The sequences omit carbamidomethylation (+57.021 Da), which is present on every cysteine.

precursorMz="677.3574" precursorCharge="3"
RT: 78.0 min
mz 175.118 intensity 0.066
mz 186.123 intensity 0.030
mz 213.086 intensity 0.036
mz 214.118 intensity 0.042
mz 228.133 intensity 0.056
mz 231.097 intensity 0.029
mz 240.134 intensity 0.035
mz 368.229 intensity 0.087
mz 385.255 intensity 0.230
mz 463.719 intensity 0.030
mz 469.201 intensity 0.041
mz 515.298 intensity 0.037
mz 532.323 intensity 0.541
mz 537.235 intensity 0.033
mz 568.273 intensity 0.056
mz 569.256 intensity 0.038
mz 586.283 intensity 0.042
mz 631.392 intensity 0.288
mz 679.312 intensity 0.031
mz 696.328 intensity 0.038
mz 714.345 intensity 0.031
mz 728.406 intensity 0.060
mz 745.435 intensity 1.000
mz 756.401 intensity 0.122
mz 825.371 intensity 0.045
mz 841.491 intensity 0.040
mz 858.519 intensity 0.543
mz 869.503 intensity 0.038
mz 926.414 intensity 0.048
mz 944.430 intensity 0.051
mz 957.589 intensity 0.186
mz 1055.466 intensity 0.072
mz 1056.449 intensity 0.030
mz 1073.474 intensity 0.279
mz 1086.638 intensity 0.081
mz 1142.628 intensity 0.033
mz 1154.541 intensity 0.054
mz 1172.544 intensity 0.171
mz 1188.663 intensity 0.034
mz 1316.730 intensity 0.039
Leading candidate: EKNDVQETEVINVFPIR
Estimated confidence: almost certain
Next best: n/a
Calculated monoisotopic mass: 2029.0480 Da
Error: +1.2 ppm
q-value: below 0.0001
Measured neutral mass: 2029.050 Da
Residues whose order the peaks leave open: E1-V5, E7-T8, P15-I16
Interpreted peaks:
175.118 y1
186.123 internal NV-28
213.086 internal ET-18
214.118 internal NV
228.133 internal VQ
231.097 internal ET
240.134 b2-18
368.229 y3-17
385.255 y3
469.201 b4-18
515.298 y4-17
532.323 y4
537.235 b9(2+)
568.273 b5-18
569.256 b5-17
586.283 b5
631.392 y5
696.328 b6-18
714.345 b6
728.406 y6-17
745.435 y6
825.371 b7-18
841.491 y7-17
858.519 y7
926.414 b8-18
944.430 b8
957.589 y8
1055.466 b9-18
1056.449 b9-17
1073.474 b9
1086.638 y9
1154.541 b10-18
1172.544 b10
1316.730 y11

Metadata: This one is from Staphylococcus aureus. The digesting enzyme was trypsin. These spectra were measured on Orbitrap Fusion Lumos.